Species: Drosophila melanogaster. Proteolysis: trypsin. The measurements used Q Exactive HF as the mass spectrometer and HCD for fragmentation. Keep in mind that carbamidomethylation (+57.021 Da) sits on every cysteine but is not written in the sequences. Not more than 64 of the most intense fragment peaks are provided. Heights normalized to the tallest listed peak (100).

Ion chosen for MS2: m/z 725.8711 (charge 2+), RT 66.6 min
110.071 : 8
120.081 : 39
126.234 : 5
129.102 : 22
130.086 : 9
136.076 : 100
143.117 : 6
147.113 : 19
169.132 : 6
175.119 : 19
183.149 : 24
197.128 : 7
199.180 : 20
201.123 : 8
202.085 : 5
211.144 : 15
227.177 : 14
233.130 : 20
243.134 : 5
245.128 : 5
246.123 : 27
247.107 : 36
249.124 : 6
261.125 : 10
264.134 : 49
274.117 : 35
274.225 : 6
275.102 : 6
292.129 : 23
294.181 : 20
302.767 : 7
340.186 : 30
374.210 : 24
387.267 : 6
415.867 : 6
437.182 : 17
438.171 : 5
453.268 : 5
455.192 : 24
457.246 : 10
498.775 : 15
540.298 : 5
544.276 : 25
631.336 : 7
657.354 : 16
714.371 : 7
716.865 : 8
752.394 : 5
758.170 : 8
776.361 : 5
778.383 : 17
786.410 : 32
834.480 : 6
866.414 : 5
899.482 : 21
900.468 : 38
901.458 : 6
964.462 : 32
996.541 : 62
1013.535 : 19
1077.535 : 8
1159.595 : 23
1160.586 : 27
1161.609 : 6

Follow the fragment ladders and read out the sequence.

Since the precursor at m/z 725.8711 has charge 2+, its neutral mass is 1449.728 Da.

y series | from C-terminus | start H2O + H+ (19.018):
y1 147.113: +128.095 = K
y2 294.181: +147.068 = F
y3 457.246: +163.065 = Y
y4 544.276: +87.030 = S
y5 657.354: +113.078 = L/I
y6 786.410: +129.056 = E
y7 899.482: +113.072 = L/I
y8 996.541: +97.059 = P
y9 1159.595: +163.054 = Y
What remains between the final y ion and the whole peptide (MH+)? 291.14 = a mass that would fit K + Y, or Q + Y

b fragments, read from the N-terminus, starting with one proton (1.007):
b2 292.129: +291.122 = a mass that would fit Q + Y
b3 455.192: +163.063 = Y

So far the sequence reads (291.122 Da)YPLELSYFK, with masses in place of the unread parts. Mass does not tell L from I, so L stands for either.

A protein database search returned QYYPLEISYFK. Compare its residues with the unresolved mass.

291.122 Da is QY, whose residues add up to 291.122.
Peptide mass: 1449.718 Da (calculated).

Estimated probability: 0.90
Fragment ions:
imm F: 120.08
y1-H2O: 129.10
y1-NH3: 130.09
imm Y: 136.08
y1: 147.11
int PL-CO: 183.15
int IS: 201.12
int PL: 211.14
int YP-CO: 233.13
int LE: 243.13
int YP: 261.13
a2: 264.13
b2-H2O: 274.12
b2-NH3: 275.10
b2: 292.13
y2: 294.18
int PLE: 340.19
int YPL: 374.21
b3-H2O: 437.18
b3-NH3: 438.17
int PLEI: 453.27
b3: 455.19
y3: 457.25
y8++: 498.78
int PLEIS: 540.30
y4: 544.28
y5: 657.35
prec-H2O++: 716.87
b6-H2O: 776.36
y6: 786.41
y7: 899.48
y8: 996.54
y9: 1159.60